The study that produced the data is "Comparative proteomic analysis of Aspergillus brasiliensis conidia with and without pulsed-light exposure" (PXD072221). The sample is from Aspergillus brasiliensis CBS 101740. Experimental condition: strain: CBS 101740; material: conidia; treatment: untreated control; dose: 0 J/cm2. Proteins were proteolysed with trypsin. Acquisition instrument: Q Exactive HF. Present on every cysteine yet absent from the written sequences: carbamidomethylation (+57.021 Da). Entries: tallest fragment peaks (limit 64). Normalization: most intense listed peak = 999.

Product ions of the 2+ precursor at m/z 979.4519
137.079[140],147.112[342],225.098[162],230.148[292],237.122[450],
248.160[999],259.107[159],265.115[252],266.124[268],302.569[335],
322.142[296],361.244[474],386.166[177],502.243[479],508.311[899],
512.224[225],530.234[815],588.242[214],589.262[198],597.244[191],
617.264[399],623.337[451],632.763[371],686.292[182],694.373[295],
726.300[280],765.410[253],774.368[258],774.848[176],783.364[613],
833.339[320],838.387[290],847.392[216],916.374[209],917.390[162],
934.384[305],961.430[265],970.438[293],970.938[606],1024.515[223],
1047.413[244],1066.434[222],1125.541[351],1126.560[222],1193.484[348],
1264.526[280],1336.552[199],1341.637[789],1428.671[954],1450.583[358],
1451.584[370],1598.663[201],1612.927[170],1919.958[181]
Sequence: TYGAHSSETMQAADFLTK (0.99)
Modified residues: none; Elemental formula: C84H128N22O30S; Theoretical neutral mass: 1956.8887 Da; Matched intensity: 81%; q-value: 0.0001; Organism: Aspergillus brasiliensis; Measured neutral mass: 1956.889 Da; Order not shown by the fragments: T1-Y2, S7-E8, M10-Q11
Assignments: y1 147.112, internal-HS 225.098, y2-H2O 230.148, a2 237.122, y2 248.160, b2 265.115, internal-GAH 266.124, b3 322.142, y3 361.244, internal-QAAD 386.166, y4 508.311, b5-H2O 512.224, b5 530.234, b11-H2O++ 588.242, b11++ 597.244, b6 617.264, y5 623.337, b12++ 632.763, b7-H2O 686.292, y6 694.373, y7 765.410, y14-H2O++ 774.368, y14-NH3++ 774.848, y14++ 783.364, b8 833.339, y16-H2O++ 838.387, y16++ 847.392, b9-H2O 916.374, b9 934.384, precursor-H2O++ 970.438, precursor-NH3++ 970.938, y9 1024.515, b10-H2O 1047.413, b11 1193.484, b12 1264.526, y12 1341.637, y13 1428.671, b14 1450.583, b14 M+1 1451.584